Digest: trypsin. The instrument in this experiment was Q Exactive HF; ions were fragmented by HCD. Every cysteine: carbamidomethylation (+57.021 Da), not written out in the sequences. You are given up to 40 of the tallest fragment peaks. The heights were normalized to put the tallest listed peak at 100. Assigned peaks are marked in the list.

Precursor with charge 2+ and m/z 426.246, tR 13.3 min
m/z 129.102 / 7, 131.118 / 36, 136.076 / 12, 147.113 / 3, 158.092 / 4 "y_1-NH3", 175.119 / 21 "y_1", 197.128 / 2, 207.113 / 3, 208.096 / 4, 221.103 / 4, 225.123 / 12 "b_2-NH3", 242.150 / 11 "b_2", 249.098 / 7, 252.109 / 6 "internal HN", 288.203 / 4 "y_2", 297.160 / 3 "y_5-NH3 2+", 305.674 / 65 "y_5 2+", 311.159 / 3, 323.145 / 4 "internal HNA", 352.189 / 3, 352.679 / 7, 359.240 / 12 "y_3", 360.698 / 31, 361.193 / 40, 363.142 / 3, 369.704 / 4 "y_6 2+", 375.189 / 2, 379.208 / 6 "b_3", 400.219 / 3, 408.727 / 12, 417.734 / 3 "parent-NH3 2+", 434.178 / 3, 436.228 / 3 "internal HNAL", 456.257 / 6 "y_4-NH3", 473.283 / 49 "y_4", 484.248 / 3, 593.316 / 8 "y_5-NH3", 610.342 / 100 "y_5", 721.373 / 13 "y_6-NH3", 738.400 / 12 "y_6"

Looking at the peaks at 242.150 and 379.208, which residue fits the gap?
Between the peaks lies a gap of 137.058, matching histidine (H), for which the residue mass is 137.059.

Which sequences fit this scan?
LQHNALR
Assignment confidence: very high, 99%

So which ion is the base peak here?
m/z 610.342 is assigned as y_5, that is, the last 5 residues (HNALR), charge 1+.